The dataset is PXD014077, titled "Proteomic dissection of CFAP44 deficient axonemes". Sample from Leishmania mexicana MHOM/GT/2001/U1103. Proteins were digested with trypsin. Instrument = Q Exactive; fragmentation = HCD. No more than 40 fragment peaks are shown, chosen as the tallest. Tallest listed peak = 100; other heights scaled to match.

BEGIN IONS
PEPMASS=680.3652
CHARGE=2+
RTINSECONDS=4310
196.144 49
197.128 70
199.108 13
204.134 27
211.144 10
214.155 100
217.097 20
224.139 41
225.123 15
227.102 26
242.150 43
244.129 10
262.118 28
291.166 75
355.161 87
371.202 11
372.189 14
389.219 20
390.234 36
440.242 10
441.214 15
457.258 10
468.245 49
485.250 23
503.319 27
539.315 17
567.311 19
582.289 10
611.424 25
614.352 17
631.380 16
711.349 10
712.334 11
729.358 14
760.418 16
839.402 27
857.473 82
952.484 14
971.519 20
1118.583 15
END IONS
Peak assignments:
y2+ +GK	204.134
y3+ +S	291.166
y4+ +V	390.234
y5+ +L	503.319
y6+ +Q	631.380
y7+ +E	760.418
y8+ +P	857.473
y9+ +N	971.519
y10+ +F	1118.583
b2+ +QL	242.150
b3+ +F	389.219
b6+ +NPE	729.358
y6-NH3+	614.352
b2-H2O+	224.139
b2-NH3+	225.123
b3-NH3+	372.189
b4-H2O+	485.250
b6-H2O+	711.349
b6-NH3+	712.334
b7-H2O+	839.402
b8-H2O+	952.484
a2+	214.155
internal PE-CO	199.108
internal PE	227.102
internal VSG	244.129
internal FN	262.118
internal PEQ	355.161
internal PEQL	468.245
internal PEQLV	567.311
Candidates: {"QLFNPEQLVSGK": "99%"}
Formula: C61H98N16O19
Monoisotopic mass: 1358.7194 Da
Precursor mass error: -2.6 ppm
Explained intensity: 78%